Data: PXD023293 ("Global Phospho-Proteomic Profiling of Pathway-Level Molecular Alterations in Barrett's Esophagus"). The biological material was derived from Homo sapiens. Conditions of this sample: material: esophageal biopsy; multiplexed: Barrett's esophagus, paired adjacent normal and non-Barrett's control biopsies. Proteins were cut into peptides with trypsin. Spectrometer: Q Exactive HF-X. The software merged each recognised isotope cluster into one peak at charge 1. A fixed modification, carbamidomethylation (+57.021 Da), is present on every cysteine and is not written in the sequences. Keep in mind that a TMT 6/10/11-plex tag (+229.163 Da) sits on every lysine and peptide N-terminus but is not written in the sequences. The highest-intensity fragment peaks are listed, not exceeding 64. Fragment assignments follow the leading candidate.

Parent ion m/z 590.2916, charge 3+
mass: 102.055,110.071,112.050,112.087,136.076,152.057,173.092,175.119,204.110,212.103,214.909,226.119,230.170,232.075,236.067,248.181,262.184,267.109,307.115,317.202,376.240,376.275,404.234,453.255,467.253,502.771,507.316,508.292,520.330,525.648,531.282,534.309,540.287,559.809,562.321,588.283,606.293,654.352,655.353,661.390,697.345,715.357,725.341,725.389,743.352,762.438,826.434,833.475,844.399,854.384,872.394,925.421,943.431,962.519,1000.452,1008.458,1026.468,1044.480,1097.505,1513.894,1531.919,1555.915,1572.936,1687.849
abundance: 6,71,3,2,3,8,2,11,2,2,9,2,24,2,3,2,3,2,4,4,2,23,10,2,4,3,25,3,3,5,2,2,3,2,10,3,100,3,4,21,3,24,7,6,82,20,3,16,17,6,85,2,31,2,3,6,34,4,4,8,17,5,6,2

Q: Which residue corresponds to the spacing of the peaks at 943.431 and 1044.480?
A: Peak-to-peak difference 101.049; matches threonine (T), residue mass 101.048.

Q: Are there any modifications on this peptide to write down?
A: Yes. To be listed: oxidation on M10.

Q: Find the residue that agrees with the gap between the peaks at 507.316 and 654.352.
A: The observed gap, 147.036, agrees with the residue mass of methionine (M) with oxidation, 147.035.

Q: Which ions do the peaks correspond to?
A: 102.055: imm(E); 110.071: imm(H); 173.092: int AT; 230.170: intact tag; 267.109: int HE; 317.202: b1; 376.240: a2; 376.275: y1; 404.234: b2; 507.316: y2; 588.283: b4-H2O; 606.293: b4; 654.352: y3; 661.390: y4-CH4SO; 715.357: a5; 725.341: b5-H2O; 725.389: y4; 743.352: b5; 762.438: y5-CH4SO; 826.434: y5; 833.475: y6-CH4SO; 844.399: a6; 854.384: b6-H2O; 872.394: b6; 925.421: b7-H2O; 943.431: b7; 962.519: y7-CH4SO; 1026.468: b8-H2O; 1044.480: b8; 1097.505: b9-H2O

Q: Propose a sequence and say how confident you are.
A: SSSDHEATAM[Oxidation]MK (0.98)

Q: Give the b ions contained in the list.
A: b1, b2, b4, b5, b6, b7 and b8.